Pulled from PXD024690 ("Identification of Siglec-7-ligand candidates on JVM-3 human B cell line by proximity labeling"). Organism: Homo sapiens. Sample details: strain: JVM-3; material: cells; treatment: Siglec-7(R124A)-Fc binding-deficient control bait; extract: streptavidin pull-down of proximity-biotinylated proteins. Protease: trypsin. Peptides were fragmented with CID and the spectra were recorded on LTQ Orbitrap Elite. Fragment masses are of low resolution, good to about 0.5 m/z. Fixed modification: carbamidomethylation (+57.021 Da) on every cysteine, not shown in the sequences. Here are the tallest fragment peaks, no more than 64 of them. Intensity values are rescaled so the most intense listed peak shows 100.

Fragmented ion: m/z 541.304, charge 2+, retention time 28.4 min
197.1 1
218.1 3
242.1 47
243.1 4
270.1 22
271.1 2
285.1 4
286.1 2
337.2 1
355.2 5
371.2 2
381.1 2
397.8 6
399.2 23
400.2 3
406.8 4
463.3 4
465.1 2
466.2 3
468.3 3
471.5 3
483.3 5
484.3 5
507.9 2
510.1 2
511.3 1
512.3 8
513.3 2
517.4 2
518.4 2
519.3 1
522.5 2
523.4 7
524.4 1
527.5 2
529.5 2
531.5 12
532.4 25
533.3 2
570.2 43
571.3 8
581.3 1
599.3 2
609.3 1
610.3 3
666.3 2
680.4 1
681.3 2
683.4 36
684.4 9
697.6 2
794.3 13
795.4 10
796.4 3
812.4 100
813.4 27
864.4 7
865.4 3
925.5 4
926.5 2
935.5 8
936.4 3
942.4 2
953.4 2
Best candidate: [Formyl]-KIEISQHAK
Confidence in the match: 0.50
Could also be: K[Formyl]IEISQHAK (prob. 0.35)
Protein's organism: Homo sapiens | Precursor neutral mass: 1080.593 Da
Fragment matches, assuming the first: 812.4 -> y7, 242.1 -> a2, 570.2 -> y5, 683.4 -> y6, 813.4 -> y7 M+1, 532.4 -> p-H2O^2+, 399.2 -> b3, 270.1 -> b2, 794.3 -> y7-H2O, 684.4 -> y6 M+1, 935.5 -> b8, 512.3 -> b4, 571.3 -> y5 M+1, 864.4 -> b7, 483.3 -> y4, 355.2 -> y3, 925.5 -> y8, 463.3 -> y8^2+, 406.8 -> y7^2+, 936.4 -> b8 M+1, 400.2 -> b3 M+1, 865.4 -> b7 M+1, 466.2 -> y4-NH3, 218.1 -> y2, 513.3 -> b4 M+1, 599.3 -> b5, 666.3 -> y6-NH3, 926.5 -> y8 M+1